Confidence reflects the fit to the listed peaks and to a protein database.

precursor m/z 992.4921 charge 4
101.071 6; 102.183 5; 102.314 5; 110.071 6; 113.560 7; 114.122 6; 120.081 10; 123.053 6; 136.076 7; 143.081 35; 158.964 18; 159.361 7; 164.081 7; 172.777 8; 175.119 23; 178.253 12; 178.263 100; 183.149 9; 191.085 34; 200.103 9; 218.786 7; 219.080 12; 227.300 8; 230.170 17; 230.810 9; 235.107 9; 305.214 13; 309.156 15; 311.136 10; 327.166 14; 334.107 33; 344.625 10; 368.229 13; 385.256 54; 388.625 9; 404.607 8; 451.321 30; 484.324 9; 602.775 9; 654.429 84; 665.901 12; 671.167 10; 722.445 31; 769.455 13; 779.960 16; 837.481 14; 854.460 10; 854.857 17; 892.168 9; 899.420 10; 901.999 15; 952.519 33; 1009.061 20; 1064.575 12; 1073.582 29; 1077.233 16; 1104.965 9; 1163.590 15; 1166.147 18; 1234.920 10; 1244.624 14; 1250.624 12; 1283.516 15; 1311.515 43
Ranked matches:
#1 SMDFEEAERSEPTQALELTEDDIK[TMTpro]EDGIVPLR (very high, 99%)
Chemical formula: C163[13C]7H273N41[15N]2O63S | Theoretical neutral mass: 3965.9377 Da | Bond coverage: 17 of 31 | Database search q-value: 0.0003 | Species: Mus musculus | Order not shown by the fragments: S1-M2, F4-E11, P12-A15, K24-E25, G27-I28, P30-L31
Interpreted peaks:
175.119,y1
385.256,y3
484.324,y4
654.429,y6
769.455,y7
665.901,y9++
722.445,y10++
779.960,y11++
837.481,y12++
901.999,y13++
952.519,y14++
1009.061,y15++
1073.582,y16++
219.080,b2
334.107,b3
1311.515,b11
854.857,b15++
368.229,y3-NH3
1064.575,y16-H2O++
191.085,a2
1283.516,a11
200.103,internal QA
309.156,internal PTQ-H2O
327.166,internal PTQ
101.071,immonium Q
120.081,immonium F
305.214,intact tag

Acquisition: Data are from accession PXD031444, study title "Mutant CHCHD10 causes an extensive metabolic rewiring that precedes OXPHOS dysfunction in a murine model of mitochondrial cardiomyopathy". The sample was taken from Mus musculus. Sample conditions: material: heart. Digestion: trypsin. Which instrument and fragmentation? Orbitrap Fusion Lumos and HCD.